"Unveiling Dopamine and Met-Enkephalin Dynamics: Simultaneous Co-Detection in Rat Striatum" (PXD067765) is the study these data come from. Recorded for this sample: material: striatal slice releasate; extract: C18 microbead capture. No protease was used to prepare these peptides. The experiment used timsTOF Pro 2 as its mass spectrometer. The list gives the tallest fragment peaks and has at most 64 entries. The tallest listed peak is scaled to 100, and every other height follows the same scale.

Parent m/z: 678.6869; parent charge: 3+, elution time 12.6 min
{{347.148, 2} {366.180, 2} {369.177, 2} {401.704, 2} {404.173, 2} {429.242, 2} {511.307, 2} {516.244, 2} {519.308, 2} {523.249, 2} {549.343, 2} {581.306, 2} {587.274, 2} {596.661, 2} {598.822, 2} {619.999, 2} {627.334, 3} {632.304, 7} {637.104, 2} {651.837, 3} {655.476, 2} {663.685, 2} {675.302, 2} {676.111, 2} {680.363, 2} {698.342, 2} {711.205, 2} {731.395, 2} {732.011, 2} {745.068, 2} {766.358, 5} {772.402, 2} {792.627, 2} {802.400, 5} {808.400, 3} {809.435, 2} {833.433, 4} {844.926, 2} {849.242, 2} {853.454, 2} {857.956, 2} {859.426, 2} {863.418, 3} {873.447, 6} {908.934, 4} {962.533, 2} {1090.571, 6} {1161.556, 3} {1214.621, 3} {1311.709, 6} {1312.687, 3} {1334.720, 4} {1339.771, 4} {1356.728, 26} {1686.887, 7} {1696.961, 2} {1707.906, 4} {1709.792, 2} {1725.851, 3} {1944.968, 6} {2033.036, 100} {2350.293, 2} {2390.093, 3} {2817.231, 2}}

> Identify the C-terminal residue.
A, alanine.

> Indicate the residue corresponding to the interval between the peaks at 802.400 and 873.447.
They sit 71.047 apart, and that matches alanine (A) (residue mass 71.037).

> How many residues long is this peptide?
Residues: 20.

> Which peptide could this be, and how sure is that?
M[+15.9949]AKEGVVAAAEKTKQGVTEA (prob. 0.99)

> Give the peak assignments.
632.304 b6 | 1090.571 y10 | 1944.968 b19 | 873.447 b9 | 802.400 b8 | 833.433 y8 | 1214.621 y12-H2O | 651.837 b13(2+) | 581.306 y11(2+) | 401.704 b8(2+) | 857.956 b17(2+) | 587.274 y6-NH3

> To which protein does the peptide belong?
Beta-synuclein (Sncb, Q63754), residues 10 to 29.

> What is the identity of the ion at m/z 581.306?
m/z 581.306 is assigned as y11(2+), that is, the last 11 residues (AEKTKQGVTEA), charge 2+.

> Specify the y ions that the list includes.
y8, y10 and y11.